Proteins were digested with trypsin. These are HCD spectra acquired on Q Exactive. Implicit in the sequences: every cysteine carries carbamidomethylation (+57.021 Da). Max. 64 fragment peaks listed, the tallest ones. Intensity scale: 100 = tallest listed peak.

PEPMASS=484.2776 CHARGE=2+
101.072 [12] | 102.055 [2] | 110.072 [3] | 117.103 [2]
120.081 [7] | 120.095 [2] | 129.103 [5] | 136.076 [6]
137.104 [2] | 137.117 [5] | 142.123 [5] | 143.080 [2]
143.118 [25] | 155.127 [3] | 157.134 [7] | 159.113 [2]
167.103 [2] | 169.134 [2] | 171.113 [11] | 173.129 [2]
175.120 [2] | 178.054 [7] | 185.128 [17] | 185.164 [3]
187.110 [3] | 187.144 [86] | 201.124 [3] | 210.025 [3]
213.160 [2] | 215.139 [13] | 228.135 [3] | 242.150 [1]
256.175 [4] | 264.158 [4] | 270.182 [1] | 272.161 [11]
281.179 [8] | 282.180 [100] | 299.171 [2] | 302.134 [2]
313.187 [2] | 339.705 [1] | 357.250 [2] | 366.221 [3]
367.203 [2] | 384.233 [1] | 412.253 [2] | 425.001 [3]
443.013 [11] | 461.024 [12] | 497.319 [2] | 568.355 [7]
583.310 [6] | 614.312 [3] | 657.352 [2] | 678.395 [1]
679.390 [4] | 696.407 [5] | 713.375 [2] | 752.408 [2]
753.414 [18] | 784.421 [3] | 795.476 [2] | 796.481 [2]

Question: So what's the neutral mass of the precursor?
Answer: 966.541 Da, found by subtracting 1.00728 from the m/z and multiplying the difference by 2.

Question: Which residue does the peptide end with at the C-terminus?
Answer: Arginine (R).

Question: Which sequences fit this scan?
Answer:
- TIGISVDPR[Label:13C(6)15N(4)] [0.98]

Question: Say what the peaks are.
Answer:
143.118,int IG-28
171.113,int IG
173.129,int IS-28
185.128,y1
187.144,a2
201.124,int IS
215.139,b2
272.161,b3
282.180,y2
302.134,int SVD
583.310,y5
753.414,y7